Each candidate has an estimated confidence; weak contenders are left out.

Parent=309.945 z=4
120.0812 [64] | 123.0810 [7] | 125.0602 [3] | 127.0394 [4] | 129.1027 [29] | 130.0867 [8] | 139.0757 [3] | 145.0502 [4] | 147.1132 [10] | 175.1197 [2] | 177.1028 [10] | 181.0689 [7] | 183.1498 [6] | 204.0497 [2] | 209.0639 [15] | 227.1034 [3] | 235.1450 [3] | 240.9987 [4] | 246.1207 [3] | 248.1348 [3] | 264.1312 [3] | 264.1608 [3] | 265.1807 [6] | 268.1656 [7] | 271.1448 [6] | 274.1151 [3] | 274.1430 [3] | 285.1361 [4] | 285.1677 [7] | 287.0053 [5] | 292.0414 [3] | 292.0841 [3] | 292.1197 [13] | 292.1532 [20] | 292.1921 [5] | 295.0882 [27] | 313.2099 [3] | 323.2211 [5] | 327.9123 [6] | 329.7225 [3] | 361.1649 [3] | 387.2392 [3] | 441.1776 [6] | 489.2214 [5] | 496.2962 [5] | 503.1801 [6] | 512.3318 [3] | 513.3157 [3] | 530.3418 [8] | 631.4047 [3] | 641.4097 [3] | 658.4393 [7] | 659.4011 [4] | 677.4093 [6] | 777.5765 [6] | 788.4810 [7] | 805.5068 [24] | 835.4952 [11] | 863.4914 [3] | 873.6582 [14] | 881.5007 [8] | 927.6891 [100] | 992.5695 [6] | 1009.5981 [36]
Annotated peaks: 147.1132 -> y1 +K, 530.3418 -> y4 +RNL, 658.4393 -> y5 +K, 329.7225 -> y5²⁺, 805.5068 -> y6 +F, 1009.5981 -> y8 +GF, 129.1027 -> y1-H2O, 130.0867 -> y1-NH3, 512.3318 -> y4-H2O, 513.3157 -> y4-NH3, 641.4097 -> y5-NH3, 788.4810 -> y6-NH3, 992.5695 -> y8-NH3, 268.1656 -> b3-NH3, 120.0812 -> immonium F
Assignment: KVGFFKRNLK
Conf.: near certain
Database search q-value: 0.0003 | Organism: Homo sapiens | Order taken from the database: K1-V2, G3-F4, R7-L9

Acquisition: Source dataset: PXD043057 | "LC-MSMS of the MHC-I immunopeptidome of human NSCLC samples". The sample derives from Homo sapiens. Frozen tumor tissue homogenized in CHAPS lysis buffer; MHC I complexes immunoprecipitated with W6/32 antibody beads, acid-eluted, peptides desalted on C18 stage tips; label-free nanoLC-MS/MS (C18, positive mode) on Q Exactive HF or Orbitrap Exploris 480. Conditions of this sample: material: lung tumor tissue; clinical group: non-small cell lung carcinoma; extract: MHC class I immunoprecipitation (W6/32), eluted peptides. Protease: none.